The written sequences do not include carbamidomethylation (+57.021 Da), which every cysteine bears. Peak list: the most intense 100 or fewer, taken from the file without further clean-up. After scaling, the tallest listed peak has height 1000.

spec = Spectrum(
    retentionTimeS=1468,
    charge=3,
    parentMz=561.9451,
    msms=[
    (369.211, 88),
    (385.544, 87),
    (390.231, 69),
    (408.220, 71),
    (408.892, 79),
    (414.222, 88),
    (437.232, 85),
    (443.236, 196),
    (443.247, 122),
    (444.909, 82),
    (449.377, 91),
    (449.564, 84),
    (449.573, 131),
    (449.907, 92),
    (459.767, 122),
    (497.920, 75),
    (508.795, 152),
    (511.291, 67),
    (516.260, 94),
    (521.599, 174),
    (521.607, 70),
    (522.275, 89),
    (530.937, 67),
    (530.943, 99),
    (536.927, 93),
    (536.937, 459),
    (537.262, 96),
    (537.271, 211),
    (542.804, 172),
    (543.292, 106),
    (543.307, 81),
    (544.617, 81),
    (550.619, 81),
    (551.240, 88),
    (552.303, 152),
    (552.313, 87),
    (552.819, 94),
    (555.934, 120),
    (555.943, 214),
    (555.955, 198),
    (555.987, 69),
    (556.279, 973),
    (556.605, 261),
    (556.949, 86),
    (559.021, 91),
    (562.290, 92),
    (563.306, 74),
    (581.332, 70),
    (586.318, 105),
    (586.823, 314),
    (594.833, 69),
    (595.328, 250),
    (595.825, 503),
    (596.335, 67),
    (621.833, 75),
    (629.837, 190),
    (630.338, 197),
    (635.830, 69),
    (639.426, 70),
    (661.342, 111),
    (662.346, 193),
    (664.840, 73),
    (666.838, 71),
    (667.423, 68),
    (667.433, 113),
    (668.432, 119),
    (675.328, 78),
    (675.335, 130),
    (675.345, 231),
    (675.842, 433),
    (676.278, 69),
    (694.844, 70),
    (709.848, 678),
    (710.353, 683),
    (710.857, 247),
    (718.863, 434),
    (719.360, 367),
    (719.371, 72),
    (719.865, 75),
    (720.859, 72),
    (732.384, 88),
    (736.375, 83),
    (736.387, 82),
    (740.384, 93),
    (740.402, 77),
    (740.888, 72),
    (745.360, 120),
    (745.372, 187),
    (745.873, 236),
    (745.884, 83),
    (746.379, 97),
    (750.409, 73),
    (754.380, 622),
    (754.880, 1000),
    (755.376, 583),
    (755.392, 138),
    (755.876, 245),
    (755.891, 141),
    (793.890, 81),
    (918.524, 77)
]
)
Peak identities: 667.423 b6, 918.524 b9, 459.767 b9^2, 595.328 b12^2, 675.345 b13^2, 718.863 b14^2, 754.380 b15^2, 542.804 b11-H2O^2, 543.292 b11-NH3^2, 586.318 b12-H2O^2, 586.823 b12-NH3^2, 666.838 b13-NH3^2, 709.848 b14-H2O^2, 710.353 b14-NH3^2, 745.372 b15-H2O^2, 745.873 b15-NH3^2, 555.943 precursor-H2O^3, 556.279 precursor-NH3^3, 543.307 b11-H2O^2 isotope, 710.857 b14-NH3^2 isotope, 719.360 b14^2 isotope, 719.371 b14^2 isotope, 719.865 b14^2 2nd isotope, 746.379 b15-NH3^2 isotope, 754.880 b15^2 isotope, 755.376 b15^2 2nd isotope, 755.876 b15^2 3rd isotope
Proposed peptide: RVLGQLHGGPSSCSATG
P(correct): 55%
Lower-ranked matches: another sequence or form (45%)
Measured neutral mass: 1682.813 Da

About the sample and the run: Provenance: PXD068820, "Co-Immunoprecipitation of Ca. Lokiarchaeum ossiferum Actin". organism=Candidatus Lokiarchaeum ossiferum. Protease for the digest: trypsin. Instrument = timsTOF HT.